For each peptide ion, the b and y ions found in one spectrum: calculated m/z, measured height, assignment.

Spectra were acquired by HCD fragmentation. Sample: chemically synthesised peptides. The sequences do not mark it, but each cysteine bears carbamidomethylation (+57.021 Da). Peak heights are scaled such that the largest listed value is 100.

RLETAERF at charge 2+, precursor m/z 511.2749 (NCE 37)
166.086;33.3 = y1
270.192;6.7 = b2
322.187;43.3 = y2
399.235;33.3 = b3
428.735;53.3 = b7^2+
451.230;6.7 = y3
500.283;26.7 = b4
522.267;10.0 = y4
571.320;63.3 = b5
623.315;36.7 = y5
700.362;100.0 = b6
752.357;43.3 = y6
865.441;46.7 = y7

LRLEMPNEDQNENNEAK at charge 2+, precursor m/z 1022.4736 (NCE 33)
147.113;31.2 = y1
218.150;56.2 = y2
270.192;15.6 = b2
347.193;16.7 = y3
383.277;6.2 = b3
461.235;21.9 = y4
512.319;58.3 = b4
549.766;2.1 = b9^2+
575.278;32.3 = y5
643.360;100.0 = b5
670.817;3.1 = b11^2+
701.297;3.1 = y12^2+
704.321;10.4 = y6
735.338;12.5 = b12^2+
740.412;7.3 = b6
766.818;2.1 = y13^2+
792.360;4.2 = b13^2+
818.364;17.7 = y7
849.381;7.3 = b14^2+
854.455;21.9 = b7
913.902;14.6 = b15^2+
946.422;21.9 = y8
949.421;9.4 = b16^2+
965.932;4.2 = y16^2+
983.498;33.3 = b8
1061.449;12.5 = y9
1098.525;74.0 = b9
1190.492;3.1 = y10
1226.583;22.9 = b10
1304.535;2.1 = y11
1340.626;17.7 = b11
1401.588;25.0 = y12
1469.669;21.9 = b12
1532.628;8.3 = y13
1583.712;12.5 = b13
1697.755;8.3 = b14
1774.755;4.2 = y15
1826.797;13.5 = b15
1897.834;6.2 = b16

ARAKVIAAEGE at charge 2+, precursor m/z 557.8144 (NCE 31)
148.060;30.0 = y1
205.082;69.0 = y2
228.146;7.0 = b2
320.219;5.0 = b6^2+
334.124;26.0 = y3
355.737;14.0 = b7^2+
391.256;29.0 = b8^2+
405.162;20.0 = y4
427.278;15.0 = b4
455.777;100.0 = b9^2+
476.199;19.0 = y5
484.288;49.0 = b10^2+
526.346;30.0 = b5
589.283;10.0 = y6
639.430;65.0 = b6
710.467;72.0 = b7
781.504;79.0 = b8
910.547;49.0 = b9
967.568;13.0 = b10

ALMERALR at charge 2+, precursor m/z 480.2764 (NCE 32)
175.119;100.0 = y1
185.128;51.9 = b2
258.174;51.9 = y4^2+
288.203;7.6 = y2
316.169;3.8 = b3
322.696;3.8 = y5^2+
359.240;17.7 = y3
388.216;16.5 = y6^2+
444.758;19.0 = y7^2+
601.313;12.7 = b5
644.384;6.3 = y5
672.350;17.7 = b6
775.424;10.1 = y6
785.434;41.8 = b7

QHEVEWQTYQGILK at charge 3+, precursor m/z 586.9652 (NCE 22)
147.113;10.5 = y1
260.197;14.0 = y2
266.125;3.5 = b2
312.143;1.8 = b5^2+
361.216;8.8 = y6^2+
395.167;1.8 = b3
405.182;26.3 = b6^2+
411.740;15.8 = y7^2+
430.302;15.8 = y4
469.212;31.6 = b7^2+
475.769;10.5 = y8^2+
494.236;7.0 = b4
519.736;17.5 = b8^2+
558.361;22.8 = y5
568.809;12.3 = y9^2+
623.278;47.4 = b5
665.297;3.5 = b10^2+
693.807;5.3 = b11^2+
721.424;45.6 = y6
750.349;5.3 = b12^2+
806.891;5.3 = b13^2+
809.358;21.1 = b6
822.472;100.0 = y7
937.416;8.8 = b7
950.531;12.3 = y8
1038.464;3.5 = b8

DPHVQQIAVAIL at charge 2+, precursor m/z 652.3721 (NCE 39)
132.102;18.0 = y1
213.087;2.0 = b2
245.186;45.0 = y2
316.223;1.0 = y3
350.146;27.0 = b3
353.169;44.0 = b6^2+
409.711;42.0 = b7^2+
445.230;45.0 = b8^2+
449.214;25.0 = b4
494.764;3.0 = b9^2+
577.273;22.0 = b5
705.331;92.0 = b6
818.416;59.0 = b7
889.453;100.0 = b8
988.521;30.0 = b9
1059.558;20.0 = b10

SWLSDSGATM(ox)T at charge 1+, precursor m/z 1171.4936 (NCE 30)
267.101;59.0 = y2
274.119;100.0 = b2
368.149;75.0 = y3
387.203;36.0 = b3
439.186;11.0 = y4
474.235;11.0 = b4
496.207;12.0 = y5
583.239;27.0 = y6
589.262;13.0 = b5
676.294;7.0 = b6
733.315;10.0 = b7
785.298;10.0 = y8
804.352;16.0 = b8
898.382;10.0 = y9
905.400;12.0 = b9